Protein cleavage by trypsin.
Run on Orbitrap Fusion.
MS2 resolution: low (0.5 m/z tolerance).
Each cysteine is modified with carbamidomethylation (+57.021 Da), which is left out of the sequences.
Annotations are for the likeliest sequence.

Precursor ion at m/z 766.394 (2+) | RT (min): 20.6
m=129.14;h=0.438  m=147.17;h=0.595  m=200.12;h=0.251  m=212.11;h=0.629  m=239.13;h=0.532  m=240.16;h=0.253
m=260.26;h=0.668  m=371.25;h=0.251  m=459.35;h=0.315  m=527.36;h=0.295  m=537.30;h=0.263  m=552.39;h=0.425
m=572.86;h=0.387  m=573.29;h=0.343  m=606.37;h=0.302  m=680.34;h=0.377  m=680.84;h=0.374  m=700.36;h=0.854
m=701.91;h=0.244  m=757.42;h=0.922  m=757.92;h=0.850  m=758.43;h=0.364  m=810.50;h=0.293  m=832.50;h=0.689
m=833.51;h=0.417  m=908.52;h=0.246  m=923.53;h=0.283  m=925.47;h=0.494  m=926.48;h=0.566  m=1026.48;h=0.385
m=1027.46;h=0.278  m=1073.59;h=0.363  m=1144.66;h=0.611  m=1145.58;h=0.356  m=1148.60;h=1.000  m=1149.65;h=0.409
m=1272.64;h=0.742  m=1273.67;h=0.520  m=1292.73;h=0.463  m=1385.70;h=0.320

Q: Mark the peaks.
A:
129.14  y1-H2O
147.17  y1
260.26  y2
371.25  y3-NH3
459.35  y4
537.30  b9^2
552.39  y9^2
572.86  b10^2
606.37  y5
700.36  b6
701.91  y12^2
757.42  precursor-H2O^2
832.50  y7
833.51  y7 M+1
908.52  b8-H2O
926.48  b8
1073.59  b9
1144.66  b10
1145.58  b10 M+1
1272.64  b11
1273.67  b11 M+1
1385.70  b12

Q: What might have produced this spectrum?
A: EALDRDPEFAQLK, 0.99